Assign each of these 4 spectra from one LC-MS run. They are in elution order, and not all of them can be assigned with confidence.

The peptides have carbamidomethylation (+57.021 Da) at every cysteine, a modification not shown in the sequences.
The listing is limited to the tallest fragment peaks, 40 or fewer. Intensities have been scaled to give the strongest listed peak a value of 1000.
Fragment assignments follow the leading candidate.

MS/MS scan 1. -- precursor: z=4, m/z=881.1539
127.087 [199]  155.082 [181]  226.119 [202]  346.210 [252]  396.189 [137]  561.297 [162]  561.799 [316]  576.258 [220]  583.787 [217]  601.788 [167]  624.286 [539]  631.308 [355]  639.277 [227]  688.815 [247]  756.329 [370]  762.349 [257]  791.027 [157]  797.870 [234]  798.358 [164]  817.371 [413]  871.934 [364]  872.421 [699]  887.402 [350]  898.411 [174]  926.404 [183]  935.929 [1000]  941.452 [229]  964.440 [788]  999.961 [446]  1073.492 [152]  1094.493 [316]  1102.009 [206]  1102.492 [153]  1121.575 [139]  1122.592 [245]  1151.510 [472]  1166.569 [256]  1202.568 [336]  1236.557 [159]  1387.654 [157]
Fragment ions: 346.210 [y4]; 631.308 [y7]; 817.371 [y9]; 935.929 [y20²⁺]; 624.286 [y20³⁺]; 964.440 [y21²⁺]; 999.961 [y22²⁺]; 1073.492 [y23²⁺]; 1102.009 [y24²⁺]; 791.027 [y26³⁺]; 756.329 [b8]; 926.404 [b10]; 1094.493 [b12]; 1151.510 [b13]; 576.258 [b13²⁺]; 688.815 [b16²⁺]; 762.349 [b17²⁺]; 797.870 [b18²⁺]; 127.087 [int. GP-CO]; 155.082 [int. GP]; 226.119 [int. GPA]; 396.189 [int. P[Oxidation]GPAG]
Candidate sequences: {"GAP[Oxidation]GDRGEP[Oxidation]GPAGPAGFAGP[Oxidation]P[Oxidation]GTDGQP[Oxidation]GAKGEP[Oxidation]GDAGAK": "35%"}

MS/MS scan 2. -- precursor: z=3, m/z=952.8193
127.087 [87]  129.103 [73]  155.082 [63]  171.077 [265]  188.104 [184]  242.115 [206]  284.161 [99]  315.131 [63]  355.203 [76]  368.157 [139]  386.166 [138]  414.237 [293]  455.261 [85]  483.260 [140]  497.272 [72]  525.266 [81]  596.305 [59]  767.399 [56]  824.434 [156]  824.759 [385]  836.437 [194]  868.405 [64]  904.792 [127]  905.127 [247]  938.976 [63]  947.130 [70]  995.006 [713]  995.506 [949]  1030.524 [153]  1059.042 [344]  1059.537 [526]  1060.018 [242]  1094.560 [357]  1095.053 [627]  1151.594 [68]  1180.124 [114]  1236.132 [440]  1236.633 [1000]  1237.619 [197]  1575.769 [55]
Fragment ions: 414.237 [y4]; 767.399 [y9]; 525.266 [y12²⁺]; 836.437 [y19²⁺]; 995.006 [y22²⁺]; 1030.524 [y23²⁺]; 1059.042 [y24²⁺]; 1094.560 [y25²⁺]; 1236.132 [y28²⁺]; 904.792 [y31³⁺]; 315.131 [b4]; 386.166 [b5]; 868.405 [b11]; 129.103 [y1-H2O]; 284.161 [y3-NH3]; 596.305 [y7-NH3]; 368.157 [b5-H2O]; 947.130 [precursor-NH3³⁺]; 242.115 [int. P[Oxidation]GA]; 483.260 [int. P[Oxidation]GIAGA]; 905.127 [y31³⁺ isotope]; 995.506 [y22²⁺ isotope]; 1059.537 [y24²⁺ isotope]; 1095.053 [y25²⁺ isotope]; 1236.633 [y28²⁺ isotope]
Candidate sequences: {"GSP[Oxidation]GAP[Oxidation]GIAGAP[Oxidation]GFP[Oxidation]GARGPAGPQGPAGAP[Oxidation]GPK": "30%"}

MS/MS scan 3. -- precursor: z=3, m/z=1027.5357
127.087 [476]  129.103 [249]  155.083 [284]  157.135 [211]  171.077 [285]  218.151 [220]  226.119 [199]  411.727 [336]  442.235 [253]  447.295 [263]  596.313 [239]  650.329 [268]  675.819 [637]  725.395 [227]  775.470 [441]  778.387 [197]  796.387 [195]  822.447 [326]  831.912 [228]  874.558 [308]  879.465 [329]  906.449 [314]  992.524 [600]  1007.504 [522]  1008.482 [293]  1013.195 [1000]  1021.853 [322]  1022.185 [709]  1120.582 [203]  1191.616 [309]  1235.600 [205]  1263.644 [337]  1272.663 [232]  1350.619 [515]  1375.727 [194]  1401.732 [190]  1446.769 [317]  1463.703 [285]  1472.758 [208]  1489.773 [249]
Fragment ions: 218.151 [y2]; 447.295 [y4]; 775.470 [y7]; 1489.773 [y13]; 442.235 [b4]; 650.329 [b6]; 778.387 [b7]; 906.449 [b8]; 1007.504 [b9]; 1120.582 [b10]; 1235.600 [b11]; 1350.619 [b12]; 675.819 [b12²⁺]; 1463.703 [b13]; 796.387 [b14²⁺]; 831.912 [b15²⁺]; 129.103 [y1-H2O]; 1272.663 [y11-NH3]; 1401.732 [y12-NH3]; 1472.758 [y13-NH3]; 157.135 [a2]; 1021.853 [precursor-NH3³⁺]; 1022.185 [precursor-NH3³⁺ isotope]
Candidate sequences: {"ALQEAHQQTLDDLQAEEDK[Carbamyl]VNTLTKAK": "85%"}
PTMs: carbamylation on K19
Elemental formula: C129H214N38O49
Intensity explained: 54%
Backbone bonds with an ion: 14 of 26

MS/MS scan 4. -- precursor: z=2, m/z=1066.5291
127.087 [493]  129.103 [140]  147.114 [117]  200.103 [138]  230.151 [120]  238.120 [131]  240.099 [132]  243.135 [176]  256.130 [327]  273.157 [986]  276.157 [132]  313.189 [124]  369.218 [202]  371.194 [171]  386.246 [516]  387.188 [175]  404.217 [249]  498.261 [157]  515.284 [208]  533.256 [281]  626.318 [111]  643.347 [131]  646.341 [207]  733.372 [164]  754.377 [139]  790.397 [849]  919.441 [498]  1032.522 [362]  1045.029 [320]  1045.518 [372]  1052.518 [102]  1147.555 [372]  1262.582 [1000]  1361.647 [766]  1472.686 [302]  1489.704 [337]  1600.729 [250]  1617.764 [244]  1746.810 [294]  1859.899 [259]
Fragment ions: 147.114 [y1]; 276.157 [y2]; 404.217 [y3]; 533.256 [y4]; 646.341 [y5]; 733.372 [y6]; 790.397 [y7]; 919.441 [y8]; 1032.522 [y9]; 1147.555 [y10]; 1262.582 [y11]; 1361.647 [y12]; 1489.704 [y13]; 1617.764 [y14]; 1746.810 [y15]; 1859.899 [y16]; 273.157 [b2]; 386.246 [b3]; 515.284 [b4]; 643.347 [b5]; 129.103 [y1-H2O]; 387.188 [y3-NH3]; 1472.686 [y13-NH3]; 1600.729 [y14-NH3]; 256.130 [b2-NH3]; 369.218 [b3-NH3]; 498.261 [b4-NH3]; 626.318 [b5-NH3]; 754.377 [b6-NH3]; 243.135 [int. LE]; 371.194 [int. LEQ]
Candidate sequences: {"TK[Carbamyl]LEQQVDDLEGSLEQEK": "90%"}
PTMs: carbamylation on K2
Elemental formula: C88H146N24O37
Intensity explained: 84%
Backbone bonds with an ion: 16 of 17

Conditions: Species listed for the study: Anolis carolinensis and Pogona vitticeps. Experimental condition: material: back skin. The peptides result from digestion with trypsin. MS/MS on Orbitrap Exploris 480, fragmentation by HCD.